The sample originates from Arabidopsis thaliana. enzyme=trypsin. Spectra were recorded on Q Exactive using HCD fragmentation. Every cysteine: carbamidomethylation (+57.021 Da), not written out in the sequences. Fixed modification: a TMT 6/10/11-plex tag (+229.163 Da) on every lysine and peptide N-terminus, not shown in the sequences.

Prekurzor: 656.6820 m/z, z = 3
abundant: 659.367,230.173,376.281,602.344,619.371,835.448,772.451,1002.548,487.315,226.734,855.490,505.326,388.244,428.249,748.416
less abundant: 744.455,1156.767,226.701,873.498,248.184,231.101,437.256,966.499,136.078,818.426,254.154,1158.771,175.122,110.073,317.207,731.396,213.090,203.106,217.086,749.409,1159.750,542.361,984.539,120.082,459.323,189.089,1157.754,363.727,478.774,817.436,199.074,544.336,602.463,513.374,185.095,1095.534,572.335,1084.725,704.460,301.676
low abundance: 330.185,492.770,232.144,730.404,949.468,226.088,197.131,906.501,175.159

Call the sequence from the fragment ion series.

The neutral mass calculated from the precursor m/z 656.6820 and charge 3+ is 1967.024 Da.

With water plus a proton (19.018) as the starting point, the y ladder from the C-terminus reads:
y1 376.281: +357.263 = K(+229.16)
y2 505.326: +129.045 = E
y3 619.371: +114.045 = N
y4 748.416: +129.045 = E
y5 835.448: +87.032 = S
y6 966.499: +131.051 = M
y7 1095.534: +129.035 = E
Whole peptide (MH+) minus the last y ion: 872.50 = a gap, not read here

b ions read from the N-terminal end; the starting point is a proton (1.007):
b1 317.207: +316.200 = S with the terminal +229.16
b2 388.244: +71.037 = A
b3 487.315: +99.071 = V
b4 602.344: +115.029 = D
b5 659.367: +57.023 = G
b6 772.451: +113.084 = L/I
b7 873.498: +101.047 = T
b8 1002.548: +129.050 = E

Record: peptide SAVDGLTEMSENEK, matched; mass 1966.992 Da, calculated. Caveat: nothing in these steps tells L from I.

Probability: 0.99
What each peak is: b5 659.367; tag ion 230.173; y1 376.281; b4 602.344; y3 619.371; y5 835.448; b6 772.451; b8 1002.548; b3 487.315; b7-H2O 855.490; y2 505.326; b2 388.244; y4 748.416; a6 744.455; b7 873.498; int. TE 231.101; y6 966.499; y5-NH3 818.426; b1 317.207; int. TE-H2O 213.090; int. TE-CO 203.106; int. SE 217.086; y4 13C 749.409; b8-H2O 984.539; a3 459.323; int. SE-CO 189.089; y5-H2O 817.436; int. SE-H2O 199.074; y7 1095.534; y3-NH3 2+ 301.676; y4-H2O 730.404; y6-NH3 949.468